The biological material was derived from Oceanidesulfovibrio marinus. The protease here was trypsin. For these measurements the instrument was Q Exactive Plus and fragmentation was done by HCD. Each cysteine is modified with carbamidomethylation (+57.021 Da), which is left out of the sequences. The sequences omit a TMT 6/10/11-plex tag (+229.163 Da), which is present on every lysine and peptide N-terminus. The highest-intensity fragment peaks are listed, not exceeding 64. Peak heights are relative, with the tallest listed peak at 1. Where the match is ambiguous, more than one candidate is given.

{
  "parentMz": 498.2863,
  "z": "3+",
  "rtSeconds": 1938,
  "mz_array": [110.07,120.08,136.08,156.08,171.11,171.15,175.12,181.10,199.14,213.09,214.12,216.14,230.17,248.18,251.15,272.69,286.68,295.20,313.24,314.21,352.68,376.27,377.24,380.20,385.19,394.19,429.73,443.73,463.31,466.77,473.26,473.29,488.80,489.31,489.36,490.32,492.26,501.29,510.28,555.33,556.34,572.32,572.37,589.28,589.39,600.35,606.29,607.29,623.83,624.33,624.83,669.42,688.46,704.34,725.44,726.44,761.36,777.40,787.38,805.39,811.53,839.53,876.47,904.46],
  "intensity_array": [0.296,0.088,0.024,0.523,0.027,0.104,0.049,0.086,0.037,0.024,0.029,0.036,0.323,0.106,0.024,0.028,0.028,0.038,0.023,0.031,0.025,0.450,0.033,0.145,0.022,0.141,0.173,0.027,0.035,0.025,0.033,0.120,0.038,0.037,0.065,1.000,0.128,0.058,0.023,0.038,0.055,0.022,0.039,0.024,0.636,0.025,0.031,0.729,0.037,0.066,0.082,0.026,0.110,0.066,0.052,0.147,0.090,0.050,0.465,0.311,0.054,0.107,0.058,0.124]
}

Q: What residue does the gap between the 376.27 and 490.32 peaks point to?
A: The residue mass of asparagine (N) is 114.04, which matches the gap of 114.05.

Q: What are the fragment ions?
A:
ion	m/z
y1	376.27
y2	490.32
y3	589.39
y3 2+	295.20
y4	688.46
b1	377.24
b2	492.26
b3	607.29
b4	704.34
b5	805.39
b6	904.46
y2-NH3	473.29
y3-NH3	572.37
y3-NH3 2+	286.68
b3-H2O	589.28
b5-H2O	787.38
a5	777.40
a6	876.47
internal VV-CO	171.15
internal VV	199.14
internal DP	213.09
internal VN	214.12
imm(F)	120.08
tag ion	230.17

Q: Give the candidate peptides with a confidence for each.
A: FDDPTVVNK
Conf.: very high, 99%
Alternatives: nothing close

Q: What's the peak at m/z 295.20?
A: That peak, m/z 295.20, is y3 2+: the last 3 residues (VNK), charge 2+.

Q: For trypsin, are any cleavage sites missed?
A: None.